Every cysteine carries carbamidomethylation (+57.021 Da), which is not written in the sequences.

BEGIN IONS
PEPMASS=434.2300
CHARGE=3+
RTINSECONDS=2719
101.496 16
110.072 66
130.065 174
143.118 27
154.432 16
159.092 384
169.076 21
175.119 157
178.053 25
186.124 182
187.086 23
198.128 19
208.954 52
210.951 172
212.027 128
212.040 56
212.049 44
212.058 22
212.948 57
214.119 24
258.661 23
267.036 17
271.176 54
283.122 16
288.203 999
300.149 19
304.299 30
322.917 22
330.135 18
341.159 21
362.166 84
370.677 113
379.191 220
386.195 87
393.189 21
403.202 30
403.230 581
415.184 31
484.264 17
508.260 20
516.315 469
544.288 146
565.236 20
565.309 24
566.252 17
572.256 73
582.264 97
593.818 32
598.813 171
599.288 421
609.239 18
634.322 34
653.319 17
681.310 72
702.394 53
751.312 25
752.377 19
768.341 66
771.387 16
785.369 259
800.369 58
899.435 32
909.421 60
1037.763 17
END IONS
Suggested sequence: NVRNDWLDLR
Match probability: 0.99
Matched intensity: 65% | Cleavages seen: 8 of 9 | Source protein: WD repeat-containing protein 74 (WDR74, Q6RFH5) | Location: 172-181 | Protein's organism: Homo sapiens
Peaks accounted for: {"y_2": 288.203, "y_3": 403.230, "y_4": 516.315, "b_5": 599.288, "immonium W": 159.092, "b_6": 785.369, "a_2": 186.124, "y_1": 175.119, "y_8^2": 544.288, "b_5-NH3": 582.264, "RNDW internal": 572.256, "b_6-NH3": 768.341, "y_2-NH3": 271.176, "y_5": 702.394, "y_9^2": 593.818, "b_2": 214.119, "y_4^2": 258.661, "b_6^2": 393.189, "b_5^2": 300.149, "b_4": 484.264}

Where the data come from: The sample comes from Homo sapiens. Digestion protease: trypsin. The peptide ions were fragmented by HCD.